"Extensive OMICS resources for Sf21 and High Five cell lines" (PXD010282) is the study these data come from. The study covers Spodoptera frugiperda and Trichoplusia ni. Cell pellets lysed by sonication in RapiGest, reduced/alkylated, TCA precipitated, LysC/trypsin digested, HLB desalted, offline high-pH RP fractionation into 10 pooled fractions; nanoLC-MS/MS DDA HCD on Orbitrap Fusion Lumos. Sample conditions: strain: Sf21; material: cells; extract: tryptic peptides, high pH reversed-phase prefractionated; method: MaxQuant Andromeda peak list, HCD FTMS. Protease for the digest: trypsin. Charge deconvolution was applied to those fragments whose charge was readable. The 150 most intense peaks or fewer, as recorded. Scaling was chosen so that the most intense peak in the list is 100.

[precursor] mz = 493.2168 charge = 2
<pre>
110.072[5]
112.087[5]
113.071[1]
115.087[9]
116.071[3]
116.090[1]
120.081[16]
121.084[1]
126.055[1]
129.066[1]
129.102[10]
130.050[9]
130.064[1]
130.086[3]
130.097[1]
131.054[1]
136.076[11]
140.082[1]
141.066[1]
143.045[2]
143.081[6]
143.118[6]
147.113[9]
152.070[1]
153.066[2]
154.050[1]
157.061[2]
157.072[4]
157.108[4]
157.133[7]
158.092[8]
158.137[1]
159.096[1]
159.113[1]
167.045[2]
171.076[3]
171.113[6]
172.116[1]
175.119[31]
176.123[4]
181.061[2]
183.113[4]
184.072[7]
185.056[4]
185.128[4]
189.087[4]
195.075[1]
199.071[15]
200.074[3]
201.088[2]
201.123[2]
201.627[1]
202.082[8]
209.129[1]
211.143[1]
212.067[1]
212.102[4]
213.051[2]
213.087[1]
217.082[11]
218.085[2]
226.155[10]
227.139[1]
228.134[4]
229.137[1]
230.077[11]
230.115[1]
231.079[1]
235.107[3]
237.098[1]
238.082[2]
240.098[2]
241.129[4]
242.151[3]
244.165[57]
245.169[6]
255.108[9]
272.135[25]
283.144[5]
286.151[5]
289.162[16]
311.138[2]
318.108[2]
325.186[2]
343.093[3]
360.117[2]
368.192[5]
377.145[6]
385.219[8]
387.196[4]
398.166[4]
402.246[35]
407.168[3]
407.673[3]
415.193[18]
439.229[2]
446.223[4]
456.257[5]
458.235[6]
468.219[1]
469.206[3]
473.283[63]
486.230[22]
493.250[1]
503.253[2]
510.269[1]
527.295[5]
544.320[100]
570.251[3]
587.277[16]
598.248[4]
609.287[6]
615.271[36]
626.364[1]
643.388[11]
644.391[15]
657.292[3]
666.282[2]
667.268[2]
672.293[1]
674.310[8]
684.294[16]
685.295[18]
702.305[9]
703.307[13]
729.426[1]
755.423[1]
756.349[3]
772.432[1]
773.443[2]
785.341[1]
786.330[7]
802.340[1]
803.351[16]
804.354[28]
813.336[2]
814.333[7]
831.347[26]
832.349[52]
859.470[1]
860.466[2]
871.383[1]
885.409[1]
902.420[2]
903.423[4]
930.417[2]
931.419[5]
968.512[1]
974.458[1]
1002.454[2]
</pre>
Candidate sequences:
1. NDFYSDPK, probable, 90%
Modifications: none
Elemental formula: C44H60N10O16
Monoisotopic mass: 984.4189 Da
Precursor error: +0.2 ppm
Matched intensity: 16%
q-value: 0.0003
Order not fixed by the main ion series: S5-D6
Fragment ions:
imm. F 120.08
imm. F isotope 121.08
y1-H2O 129.10
y1-NH3 130.09
imm. Y 136.08
y1 147.11
a2 202.08
b2-H2O 212.07
b2-NH3 213.05
y2-H2O 226.16
y2-NH3 227.14
b2 230.08
b2 isotope 231.08
y2 244.17
y2 isotope 245.17
b3-NH3 360.12
b3 377.15
y4 446.22
y5 609.29
y6 756.35
y7 871.38